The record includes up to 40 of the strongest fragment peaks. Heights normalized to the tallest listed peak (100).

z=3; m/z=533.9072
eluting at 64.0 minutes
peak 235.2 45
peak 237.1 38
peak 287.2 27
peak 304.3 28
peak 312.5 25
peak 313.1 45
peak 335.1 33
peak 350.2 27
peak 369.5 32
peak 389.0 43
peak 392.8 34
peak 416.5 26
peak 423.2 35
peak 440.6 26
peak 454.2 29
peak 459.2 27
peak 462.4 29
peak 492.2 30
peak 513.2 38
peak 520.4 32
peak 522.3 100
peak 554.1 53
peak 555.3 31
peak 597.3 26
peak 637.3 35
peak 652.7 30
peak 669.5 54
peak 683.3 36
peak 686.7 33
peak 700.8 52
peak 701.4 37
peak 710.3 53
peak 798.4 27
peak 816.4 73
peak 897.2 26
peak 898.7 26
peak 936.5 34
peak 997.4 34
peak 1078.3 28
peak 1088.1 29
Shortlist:
  DGLHVFDDFRESY [99%]
Modified residues: none
Theoretical neutral mass: 1598.7001 Da
Error: -0.2 ppm
Share of listed intensity explained: 36%
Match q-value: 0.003
Precursor neutral mass: 1598.700 Da
Specificity: one end was not made by the enzyme
Order not fixed by the main ion series: D1-H4, R10-S12
Peak annotations: 554.1 -> y4, 701.4 -> y5, 816.4 -> y6, 1078.3 -> y8, 423.2 -> b4, 522.3 -> b5, 669.5 -> b6, 335.1 -> b6^2, 392.8 -> b7^2, 710.3 -> b12^2, 798.4 -> y6-18

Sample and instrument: The sample comes from Arabidopsis thaliana. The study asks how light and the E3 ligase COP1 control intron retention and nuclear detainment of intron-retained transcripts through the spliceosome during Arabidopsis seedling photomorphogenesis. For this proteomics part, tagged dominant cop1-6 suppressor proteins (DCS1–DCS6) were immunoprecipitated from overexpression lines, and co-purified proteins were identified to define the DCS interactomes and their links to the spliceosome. The sample was digested using trypsin. Note that the data were acquired on Orbitrap Fusion with HCD fragmentation. Expect fragment mass errors of up to 0.5 m/z.